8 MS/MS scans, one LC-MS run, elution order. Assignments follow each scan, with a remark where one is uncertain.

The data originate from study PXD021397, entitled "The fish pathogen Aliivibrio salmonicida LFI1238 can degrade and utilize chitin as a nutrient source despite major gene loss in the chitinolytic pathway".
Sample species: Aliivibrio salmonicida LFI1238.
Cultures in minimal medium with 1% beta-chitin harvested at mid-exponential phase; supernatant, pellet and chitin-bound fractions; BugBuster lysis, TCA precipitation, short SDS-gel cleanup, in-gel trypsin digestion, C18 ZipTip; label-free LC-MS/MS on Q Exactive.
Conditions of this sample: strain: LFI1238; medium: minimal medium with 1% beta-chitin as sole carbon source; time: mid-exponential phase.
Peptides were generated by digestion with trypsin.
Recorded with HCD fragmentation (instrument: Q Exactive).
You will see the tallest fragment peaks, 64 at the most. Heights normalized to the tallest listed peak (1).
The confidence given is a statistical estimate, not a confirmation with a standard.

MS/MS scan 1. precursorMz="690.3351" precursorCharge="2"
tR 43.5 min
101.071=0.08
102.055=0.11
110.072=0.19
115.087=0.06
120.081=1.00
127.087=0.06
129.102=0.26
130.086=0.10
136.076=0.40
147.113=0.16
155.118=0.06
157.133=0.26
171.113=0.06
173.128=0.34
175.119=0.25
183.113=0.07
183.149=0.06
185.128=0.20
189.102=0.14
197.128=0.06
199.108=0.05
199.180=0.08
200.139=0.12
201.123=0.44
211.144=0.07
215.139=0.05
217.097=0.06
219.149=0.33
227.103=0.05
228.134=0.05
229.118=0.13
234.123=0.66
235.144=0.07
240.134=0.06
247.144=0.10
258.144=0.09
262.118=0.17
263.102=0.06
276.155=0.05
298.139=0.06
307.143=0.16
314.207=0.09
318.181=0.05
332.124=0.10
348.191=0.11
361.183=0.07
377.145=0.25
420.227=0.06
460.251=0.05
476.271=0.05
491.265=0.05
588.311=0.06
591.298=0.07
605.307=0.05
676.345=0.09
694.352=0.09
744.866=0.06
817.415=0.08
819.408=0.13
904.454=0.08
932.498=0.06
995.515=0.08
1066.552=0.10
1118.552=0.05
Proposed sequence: (cam)-GFDVDIANALC(cam)K (prob. 70%)
Labelled peaks: 120.081: imm. F, 129.102: y1-H2O, 130.086: y1-NH3, 147.113: y1, 234.123: a2, 262.118: b2, 307.143: y2, 377.145: b3, 420.227: y3, 491.265: y4, 605.307: y5, 676.345: y6, 904.454: y8, 1118.552: y10

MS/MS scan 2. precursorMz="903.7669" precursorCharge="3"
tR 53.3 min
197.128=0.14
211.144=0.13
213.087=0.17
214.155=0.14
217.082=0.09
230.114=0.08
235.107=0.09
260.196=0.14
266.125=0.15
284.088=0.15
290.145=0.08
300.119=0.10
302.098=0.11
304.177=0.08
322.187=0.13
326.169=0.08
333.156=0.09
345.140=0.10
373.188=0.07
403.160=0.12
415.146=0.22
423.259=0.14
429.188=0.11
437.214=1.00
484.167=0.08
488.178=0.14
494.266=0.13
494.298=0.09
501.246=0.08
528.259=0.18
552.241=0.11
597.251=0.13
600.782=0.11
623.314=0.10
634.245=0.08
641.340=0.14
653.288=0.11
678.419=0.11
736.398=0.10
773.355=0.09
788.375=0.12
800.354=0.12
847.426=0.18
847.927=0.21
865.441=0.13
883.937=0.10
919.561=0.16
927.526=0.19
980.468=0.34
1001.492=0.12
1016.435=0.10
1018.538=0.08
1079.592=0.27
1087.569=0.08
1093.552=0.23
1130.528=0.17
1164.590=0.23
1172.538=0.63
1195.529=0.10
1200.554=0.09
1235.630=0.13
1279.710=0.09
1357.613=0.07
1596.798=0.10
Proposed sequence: (cam)-AHYVLM(ox)NVESEQAAIDELETAFR (prob. 60%); AH(cam)YVLM(ox)NVESEQAAIDELETAFR (prob. 15%)
Labelled peaks (top candidate): 266.125: b2, 304.177: y2-H2O, 322.187: y2, 345.140: SEQ internal, 429.188: b3, 501.246: b8(2+), 528.259: b4, 623.314: y5, 641.340: b5, 736.398: y6, 773.355: b13(2+), 788.375: b6, 800.354: b14-NH3(2+), 847.426: y7-H2O, 865.441: y7, 980.468: y8, 1001.492: b8, 1093.552: y9, 1130.528: b9, 1164.590: y10, 1235.630: y11

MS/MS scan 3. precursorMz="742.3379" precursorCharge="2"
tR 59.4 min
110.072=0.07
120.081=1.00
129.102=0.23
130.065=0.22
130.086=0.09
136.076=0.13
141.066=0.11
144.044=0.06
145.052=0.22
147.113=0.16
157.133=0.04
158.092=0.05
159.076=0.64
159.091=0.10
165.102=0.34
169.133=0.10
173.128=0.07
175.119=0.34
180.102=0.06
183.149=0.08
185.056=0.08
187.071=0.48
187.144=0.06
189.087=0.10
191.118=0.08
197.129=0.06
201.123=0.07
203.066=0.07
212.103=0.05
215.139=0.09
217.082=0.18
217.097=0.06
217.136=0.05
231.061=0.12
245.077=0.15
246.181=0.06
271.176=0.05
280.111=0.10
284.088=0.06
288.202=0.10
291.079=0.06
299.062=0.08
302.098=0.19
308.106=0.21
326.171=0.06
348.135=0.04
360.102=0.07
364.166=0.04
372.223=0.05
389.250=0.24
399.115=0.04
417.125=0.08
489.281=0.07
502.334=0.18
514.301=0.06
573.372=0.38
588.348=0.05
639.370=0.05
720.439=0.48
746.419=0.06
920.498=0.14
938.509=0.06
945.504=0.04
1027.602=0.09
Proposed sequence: DADDEW(diox)FALTLR (prob. 90%)
Labelled peaks: 120.081: imm. F, 158.092: y1-NH3, 159.076: a2, 159.091: imm. W, 175.119: y1, 187.071: b2, 187.144: LT-CO internal, 197.129: LT-H2O internal, 203.066: DD-CO internal, 215.139: LT internal, 217.082: DE-CO internal, 231.061: DD internal, 245.077: DE internal, 271.176: y2-NH3, 284.088: b3-H2O, 288.202: y2, 302.098: b3, 360.102: DDE internal, 372.223: y3-NH3, 389.250: y3, 399.115: b4-H2O, 417.125: b4, 502.334: y4, 573.372: y5, 720.439: y6, 920.498: y7-H2O, 938.509: y7

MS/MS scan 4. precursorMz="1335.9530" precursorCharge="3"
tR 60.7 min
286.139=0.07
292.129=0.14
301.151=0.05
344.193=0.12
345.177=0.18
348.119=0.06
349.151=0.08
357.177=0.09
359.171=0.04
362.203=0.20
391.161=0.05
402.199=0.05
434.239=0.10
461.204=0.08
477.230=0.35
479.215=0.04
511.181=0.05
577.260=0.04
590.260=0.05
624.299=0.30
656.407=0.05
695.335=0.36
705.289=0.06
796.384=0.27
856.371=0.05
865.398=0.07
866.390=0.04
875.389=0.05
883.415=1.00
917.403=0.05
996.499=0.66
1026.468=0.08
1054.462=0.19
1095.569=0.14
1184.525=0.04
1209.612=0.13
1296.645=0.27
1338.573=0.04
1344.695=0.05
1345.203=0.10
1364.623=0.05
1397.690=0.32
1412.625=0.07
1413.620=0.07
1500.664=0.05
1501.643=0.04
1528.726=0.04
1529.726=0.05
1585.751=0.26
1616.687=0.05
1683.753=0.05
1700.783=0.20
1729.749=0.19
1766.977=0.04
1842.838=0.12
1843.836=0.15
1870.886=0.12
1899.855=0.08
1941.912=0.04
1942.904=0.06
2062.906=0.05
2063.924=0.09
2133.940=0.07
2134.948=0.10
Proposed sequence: IDYSYQFHPNFSTEIGYAGIDGMTSNVISTAFDQSK picked at isotope +2 (prob. 99%)
Labelled peaks: 286.139: GID internal, 292.129: YQ internal, 301.151: SNV internal, 344.193: y3-H2O, 345.177: y3-NH3, 349.151: NFS internal, 357.177: AGID internal, 359.171: PNF internal, 362.203: y3, 391.161: FDQ internal, 402.199: TSNV internal, 461.204: b4-H2O, 477.230: y4, 479.215: b4, 624.299: y5, 695.335: y6, 796.384: y7, 856.371: b14-H2O(2+), 865.398: y8-H2O, 866.390: y8-NH3, 883.415: y8, 917.403: b7, 996.499: y9, 1026.468: a8, 1054.462: b8, 1095.569: y10, 1209.612: y11, 1296.645: y12, 1397.690: y13, 1412.625: b11, 1413.620: b11 M+1, 1528.726: y14, 1529.726: y14 M+1, 1585.751: y15, 1683.753: y16-NH3, 1700.783: y16, 1729.749: b14, 1842.838: b15, 1843.836: b15 M+1, 1870.886: y18, 1899.855: b16, 1941.912: y19, 1942.904: y19 M+1, 2062.906: b17, 2063.924: b17 M+1, 2133.940: b18, 2134.948: b18 M+1

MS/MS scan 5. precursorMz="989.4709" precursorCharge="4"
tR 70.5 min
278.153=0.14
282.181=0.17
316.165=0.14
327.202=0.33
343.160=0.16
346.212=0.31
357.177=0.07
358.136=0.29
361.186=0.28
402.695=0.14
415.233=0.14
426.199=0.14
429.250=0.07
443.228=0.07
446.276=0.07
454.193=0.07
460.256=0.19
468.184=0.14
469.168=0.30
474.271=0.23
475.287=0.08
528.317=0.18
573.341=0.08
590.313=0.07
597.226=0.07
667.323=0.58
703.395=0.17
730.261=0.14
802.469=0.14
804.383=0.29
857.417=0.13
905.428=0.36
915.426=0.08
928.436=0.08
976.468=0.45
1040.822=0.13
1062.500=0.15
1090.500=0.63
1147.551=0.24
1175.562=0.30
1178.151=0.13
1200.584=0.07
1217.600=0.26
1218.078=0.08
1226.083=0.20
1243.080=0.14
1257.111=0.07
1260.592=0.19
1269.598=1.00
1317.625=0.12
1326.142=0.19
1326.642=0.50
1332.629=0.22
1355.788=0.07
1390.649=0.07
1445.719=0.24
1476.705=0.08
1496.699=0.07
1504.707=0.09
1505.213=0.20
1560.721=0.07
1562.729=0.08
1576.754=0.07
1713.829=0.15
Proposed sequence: VFVNLDEQGGNEISTGLGFFDHMLDQIATHGGFQMK picked at isotope +2 (prob. 80%); VFVNLDEQ(deam)GGNEISTGLGFFDHMLDQIATHGGFQMK picked at isotope +1 (prob. 10%); VFVNLDEQGGN(deam)EISTGLGFFDHMLDQIATHGGFQMK picked at isotope +1 (prob. 10%)
Labelled peaks (top candidate): 278.153: y2, 327.202: VNL internal, 343.160: NLD internal, 346.212: b3, 357.177: NEI internal, 358.136: GGNE internal, 361.186: FVN internal, 402.695: y7(2+), 443.228: b4-NH3, 460.256: b4, 474.271: FVNL internal, 573.341: b5, 667.323: y6, 804.383: y7, 857.417: y15(2+), 905.428: y8, 928.436: b8-NH3, 976.468: y9, 1090.500: y19(2+), 1175.562: y21(2+), 1200.584: y11-NH3, 1217.600: y11, 1226.083: y22(2+), 1260.592: y23-H2O(2+), 1269.598: y23(2+), 1317.625: y24-NH3(2+), 1326.142: y24(2+), 1326.642: y24(2+) M+1, 1332.629: y12, 1445.719: y13, 1504.707: y28(2+), 1505.213: y28(2+) M+1, 1576.754: y14, 1713.829: y15

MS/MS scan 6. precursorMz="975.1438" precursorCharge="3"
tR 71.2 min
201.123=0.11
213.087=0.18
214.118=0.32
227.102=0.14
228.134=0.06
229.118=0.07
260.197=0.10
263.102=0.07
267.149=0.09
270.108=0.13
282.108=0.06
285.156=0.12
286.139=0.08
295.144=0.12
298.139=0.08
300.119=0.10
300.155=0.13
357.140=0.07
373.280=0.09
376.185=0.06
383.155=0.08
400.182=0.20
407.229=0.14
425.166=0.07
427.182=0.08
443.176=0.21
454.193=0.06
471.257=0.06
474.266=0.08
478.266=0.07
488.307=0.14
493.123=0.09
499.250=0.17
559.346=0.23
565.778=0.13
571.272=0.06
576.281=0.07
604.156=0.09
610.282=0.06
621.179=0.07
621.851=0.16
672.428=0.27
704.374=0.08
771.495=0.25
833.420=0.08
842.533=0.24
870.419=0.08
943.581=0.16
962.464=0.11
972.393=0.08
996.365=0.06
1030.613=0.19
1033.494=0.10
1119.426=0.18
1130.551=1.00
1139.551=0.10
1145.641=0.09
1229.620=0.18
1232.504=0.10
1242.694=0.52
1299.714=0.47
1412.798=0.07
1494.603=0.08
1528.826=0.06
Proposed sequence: FFLANLN(deam)GFNPETDIVPAEEMVALDR (prob. 65%); FFLAN(deam)LNGFNPETDIVPAEEMVALDR (prob. 10%); FFLANLNGFN(deam)PETDIVPAEEMVALDR (prob. 10%)
Labelled peaks (top candidate): 267.149: a2, 286.139: LN(deam)G internal, 295.144: b2, 298.139: PAE internal, 300.155: ALD internal, 400.182: NLN(deam)G internal, 427.182: PAEE internal, 443.176: PETD internal, 474.266: y4, 565.778: y10(2+), 576.281: b5-NH3, 704.374: y6, 833.420: y7, 962.464: y8, 1033.494: y9, 1130.551: y10, 1139.551: b10, 1229.620: y11

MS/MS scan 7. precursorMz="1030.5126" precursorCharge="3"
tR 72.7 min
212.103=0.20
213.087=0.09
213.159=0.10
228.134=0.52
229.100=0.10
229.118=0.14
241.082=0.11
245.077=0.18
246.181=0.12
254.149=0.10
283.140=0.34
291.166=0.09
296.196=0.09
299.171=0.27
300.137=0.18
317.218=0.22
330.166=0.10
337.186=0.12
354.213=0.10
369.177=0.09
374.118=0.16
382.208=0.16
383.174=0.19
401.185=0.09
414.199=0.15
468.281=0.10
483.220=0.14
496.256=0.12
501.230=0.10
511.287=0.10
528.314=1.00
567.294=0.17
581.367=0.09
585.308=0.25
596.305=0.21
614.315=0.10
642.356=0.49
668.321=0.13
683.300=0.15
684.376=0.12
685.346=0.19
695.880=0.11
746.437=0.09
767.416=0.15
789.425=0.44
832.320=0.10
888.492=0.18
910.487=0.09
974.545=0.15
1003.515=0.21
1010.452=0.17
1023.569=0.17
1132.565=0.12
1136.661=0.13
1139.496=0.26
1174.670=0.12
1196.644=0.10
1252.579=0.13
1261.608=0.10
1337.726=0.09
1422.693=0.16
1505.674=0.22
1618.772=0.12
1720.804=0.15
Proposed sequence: NLADSIAPMATLAVTIDEEEDVFNPNAVK picked at isotope +2 (prob. 99%)
Labelled peaks: 212.103: NP internal, 228.134: b2, 229.100: PM internal, 229.118: ID internal, 245.077: DE internal, 246.181: y2, 283.140: PNA internal, 299.171: b3, 300.137: APM internal, 317.218: y3, 330.166: TID internal, 374.118: DEE internal, 382.208: PNAV internal, 401.185: PMAT internal, 414.199: b4, 483.220: b5-H2O, 501.230: b5, 511.287: y5-NH3, 528.314: y5, 585.308: PMATLA internal, 596.305: b6-H2O, 614.315: b6, 642.356: y6, 668.321: b7-NH3, 685.346: b7, 789.425: y7, 888.492: y8, 1003.515: y9, 1132.565: y10, 1261.608: y11, 1505.674: y13, 1618.772: y14

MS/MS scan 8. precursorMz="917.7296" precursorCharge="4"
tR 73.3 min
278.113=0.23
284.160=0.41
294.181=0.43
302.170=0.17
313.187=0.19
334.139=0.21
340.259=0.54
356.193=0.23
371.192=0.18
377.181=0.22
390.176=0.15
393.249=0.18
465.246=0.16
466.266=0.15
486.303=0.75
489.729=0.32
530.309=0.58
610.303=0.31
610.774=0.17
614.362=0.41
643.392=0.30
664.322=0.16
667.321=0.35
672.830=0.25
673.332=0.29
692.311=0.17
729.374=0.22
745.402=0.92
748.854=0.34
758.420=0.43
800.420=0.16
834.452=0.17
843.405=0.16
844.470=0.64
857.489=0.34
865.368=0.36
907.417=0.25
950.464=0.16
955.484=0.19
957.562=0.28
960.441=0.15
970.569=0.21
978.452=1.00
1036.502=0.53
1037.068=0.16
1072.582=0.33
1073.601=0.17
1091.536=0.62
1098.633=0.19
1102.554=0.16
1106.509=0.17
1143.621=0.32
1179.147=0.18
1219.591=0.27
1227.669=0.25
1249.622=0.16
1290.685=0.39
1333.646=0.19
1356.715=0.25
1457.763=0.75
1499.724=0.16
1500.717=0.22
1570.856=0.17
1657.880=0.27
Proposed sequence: LPLDHSEDALQNYVLSTLSITEEQLVDIHVFK picked at isotope +1 (prob. 99%)
Labelled peaks: 278.113: NY internal, 284.160: LST-H2O internal, 294.181: y2, 302.170: LST internal, 313.187: ALQ internal, 356.193: LQN internal, 371.192: EQL internal, 377.181: NYV internal, 393.249: y3, 465.246: VDIH internal, 489.729: b9(2+), 530.309: y4, 610.303: b11(2+), 643.392: y5, 667.321: b12(2+), 748.854: b13(2+), 758.420: y6, 857.489: y7, 907.417: b8, 960.441: b9-H2O, 970.569: y8, 978.452: b9, 1091.536: b10, 1098.633: y9, 1219.591: b11, 1227.669: y10, 1333.646: b12, 1356.715: y11, 1457.763: y12, 1570.856: y13, 1657.880: y14